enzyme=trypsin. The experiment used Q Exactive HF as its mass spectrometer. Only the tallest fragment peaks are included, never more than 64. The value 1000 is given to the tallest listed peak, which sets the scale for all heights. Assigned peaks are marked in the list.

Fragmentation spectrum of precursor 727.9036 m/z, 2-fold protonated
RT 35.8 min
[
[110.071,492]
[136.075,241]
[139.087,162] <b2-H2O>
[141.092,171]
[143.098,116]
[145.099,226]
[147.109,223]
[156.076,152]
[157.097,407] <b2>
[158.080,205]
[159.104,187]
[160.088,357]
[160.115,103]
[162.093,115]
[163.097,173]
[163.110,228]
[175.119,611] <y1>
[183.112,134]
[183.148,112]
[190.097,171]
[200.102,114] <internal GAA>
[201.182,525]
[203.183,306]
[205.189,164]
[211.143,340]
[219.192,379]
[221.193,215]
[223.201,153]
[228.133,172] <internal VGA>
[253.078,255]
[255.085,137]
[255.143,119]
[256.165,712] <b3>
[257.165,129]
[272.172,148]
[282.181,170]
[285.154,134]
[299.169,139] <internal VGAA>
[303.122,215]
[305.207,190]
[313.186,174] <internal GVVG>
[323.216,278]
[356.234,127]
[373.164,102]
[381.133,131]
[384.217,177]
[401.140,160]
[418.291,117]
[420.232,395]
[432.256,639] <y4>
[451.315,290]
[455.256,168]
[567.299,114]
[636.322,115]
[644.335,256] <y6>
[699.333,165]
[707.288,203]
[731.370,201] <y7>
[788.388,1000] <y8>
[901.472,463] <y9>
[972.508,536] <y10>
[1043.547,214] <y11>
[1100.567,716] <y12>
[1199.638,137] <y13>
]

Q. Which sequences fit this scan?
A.
1. VGVVGAALGSPDASVR	confident, 99%

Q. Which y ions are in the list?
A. y1, y4, y6, y7, y8, y9, y10, y11, y12 and y13.